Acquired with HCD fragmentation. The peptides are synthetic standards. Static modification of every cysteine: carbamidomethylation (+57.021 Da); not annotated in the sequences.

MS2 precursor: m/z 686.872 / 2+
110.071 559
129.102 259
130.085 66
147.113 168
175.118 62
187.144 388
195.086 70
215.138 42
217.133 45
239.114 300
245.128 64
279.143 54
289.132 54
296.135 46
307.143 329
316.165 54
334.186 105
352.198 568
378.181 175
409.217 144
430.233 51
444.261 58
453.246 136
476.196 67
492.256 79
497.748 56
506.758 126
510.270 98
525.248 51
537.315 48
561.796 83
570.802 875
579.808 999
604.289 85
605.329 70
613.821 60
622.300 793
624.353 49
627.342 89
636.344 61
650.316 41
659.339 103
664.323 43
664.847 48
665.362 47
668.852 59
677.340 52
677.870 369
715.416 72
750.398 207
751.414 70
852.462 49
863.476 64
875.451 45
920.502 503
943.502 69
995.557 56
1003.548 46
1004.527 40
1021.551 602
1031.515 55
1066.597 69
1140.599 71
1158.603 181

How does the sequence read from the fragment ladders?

Neutral precursor mass: 1371.729 Da, from m/z 686.872 at charge 2+.

The y ions, taken from the C-terminus, build up from water plus a proton (19.018):
y1 147.113: +128.095 = K
y2 307.143: +160.030 = C(+57.02)
y3 378.181: +71.038 = A
y4 525.248: +147.067 = F
y5 622.300: +97.052 = P
y6 750.398: +128.098 = K
y7 863.476: +113.078 = L/I
y8 920.502: +57.026 = G
y9 1021.551: +101.049 = T
y10 1158.603: +137.052 = H
Delta (MH+ - last y): 214.13 = tentatively L/I + T, order unknown

Start at 1.007 (a proton) and follow the b series from the N-terminus:
b2 215.138: +214.131 = tentatively L/I + T, order unknown
b3 352.198: +137.060 = H
b4 453.246: +101.048 = T
b5 510.270: +57.024 = G
b ion 995.557: +485.287 = an open gap
b ion 1066.597: +71.040 = A
Remainder from the last b ion to MH+ minus water: 288.13 = tentatively C(+57.02) + K, order unknown

These singly charged ions give only part of the sequence: <214.131>HTGLKPFACK. I and L are not distinguished.

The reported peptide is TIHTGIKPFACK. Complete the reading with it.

214.131 = TI (calculated 214.132)
Total: 1371.733 Da calculated, 1371.729 Da from the precursor.

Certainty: confident, 99%
Ions assigned:
imm. H 110.07
y1-H2O 129.10
y1-NH3 130.09
y1 147.11
a2 187.14
b2 215.14
int. PF-CO 217.13
int. HT 239.11
int. PF 245.13
y2-H2O 289.13
int. HTG 296.14
y2 307.14
int. PFA 316.17
b3-H2O 334.19
b3 352.20
y3 378.18
int. IHTG 409.22
int. KPFA 444.26
b4 453.25
int. PFAC 476.20
b5-H2O 492.26
b5 510.27
y4 525.25
y10-H2O++ 570.80
y10++ 579.81
b11++ 613.82
y5 622.30
y11-H2O++ 627.34
y11++ 636.34
precursor-H2O++ 677.87
y6 750.40
y7 863.48
y8 920.50
b9 995.56
y9-H2O 1003.55
y9-NH3 1004.53
y9 1021.55
b10 1066.60
y10-H2O 1140.60
y10 1158.60